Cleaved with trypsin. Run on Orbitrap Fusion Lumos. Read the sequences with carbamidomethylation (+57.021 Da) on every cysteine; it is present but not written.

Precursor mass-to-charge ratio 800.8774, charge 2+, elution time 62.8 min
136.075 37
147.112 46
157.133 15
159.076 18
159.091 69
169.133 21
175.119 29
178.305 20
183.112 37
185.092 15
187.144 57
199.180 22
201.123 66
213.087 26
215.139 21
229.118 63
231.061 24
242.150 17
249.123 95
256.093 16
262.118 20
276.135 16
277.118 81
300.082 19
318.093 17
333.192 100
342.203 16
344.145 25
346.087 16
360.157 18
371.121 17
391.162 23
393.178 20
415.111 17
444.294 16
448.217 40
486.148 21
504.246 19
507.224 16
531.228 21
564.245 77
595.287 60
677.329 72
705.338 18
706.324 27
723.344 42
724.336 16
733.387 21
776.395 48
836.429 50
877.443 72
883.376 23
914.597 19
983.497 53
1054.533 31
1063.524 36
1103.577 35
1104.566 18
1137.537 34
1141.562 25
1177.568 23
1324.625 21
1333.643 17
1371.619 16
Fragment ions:
147.112: y1
393.178: y3
507.224: y4
564.245: y5
677.329: y6
776.395: y7
877.443: y8
1063.524: y9
1177.568: y10
1324.625: y11
277.118: b2
249.123: a2
391.162: int EFN
159.091: imm W
Possible sequences: {"FEFNWTVLGNMDK": "high"}
Theoretical neutral mass: 1599.7392 Da
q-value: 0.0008
Neutral mass: 1599.740 Da
Stretches of unproven order: F1-E2, M11-D12